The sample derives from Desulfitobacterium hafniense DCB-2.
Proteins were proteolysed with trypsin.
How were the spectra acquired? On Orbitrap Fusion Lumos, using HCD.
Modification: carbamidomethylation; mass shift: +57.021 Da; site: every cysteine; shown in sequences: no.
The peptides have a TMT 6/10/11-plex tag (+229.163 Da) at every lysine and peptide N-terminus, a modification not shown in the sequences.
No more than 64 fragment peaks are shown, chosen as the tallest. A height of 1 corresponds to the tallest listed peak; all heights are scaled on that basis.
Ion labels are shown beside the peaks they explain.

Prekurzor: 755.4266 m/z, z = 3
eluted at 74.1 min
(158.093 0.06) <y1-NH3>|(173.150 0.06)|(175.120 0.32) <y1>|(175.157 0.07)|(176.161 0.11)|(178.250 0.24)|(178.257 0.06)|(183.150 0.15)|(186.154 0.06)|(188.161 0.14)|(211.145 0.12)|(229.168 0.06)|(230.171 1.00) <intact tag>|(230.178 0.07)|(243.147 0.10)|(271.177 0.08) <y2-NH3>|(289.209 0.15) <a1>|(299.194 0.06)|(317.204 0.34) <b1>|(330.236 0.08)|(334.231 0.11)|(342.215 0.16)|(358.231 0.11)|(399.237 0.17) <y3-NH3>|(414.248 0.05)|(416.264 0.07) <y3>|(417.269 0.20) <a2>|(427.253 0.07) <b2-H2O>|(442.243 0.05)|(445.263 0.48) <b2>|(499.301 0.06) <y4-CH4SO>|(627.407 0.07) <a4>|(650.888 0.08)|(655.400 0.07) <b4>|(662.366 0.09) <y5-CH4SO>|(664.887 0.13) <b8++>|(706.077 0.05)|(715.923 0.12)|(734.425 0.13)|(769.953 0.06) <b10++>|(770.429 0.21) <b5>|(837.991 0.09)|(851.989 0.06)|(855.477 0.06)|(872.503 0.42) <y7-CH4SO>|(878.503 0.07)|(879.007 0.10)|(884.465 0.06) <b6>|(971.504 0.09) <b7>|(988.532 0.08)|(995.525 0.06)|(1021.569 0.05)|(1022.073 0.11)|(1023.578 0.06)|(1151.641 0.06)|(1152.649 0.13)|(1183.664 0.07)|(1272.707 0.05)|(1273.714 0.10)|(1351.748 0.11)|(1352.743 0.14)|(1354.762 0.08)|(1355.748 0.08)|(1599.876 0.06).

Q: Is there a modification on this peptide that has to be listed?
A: Yes, this peptide carries oxidation on M12.

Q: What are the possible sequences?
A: SQPLDNSKPIYM(ox)QIR
Probability correct: 99%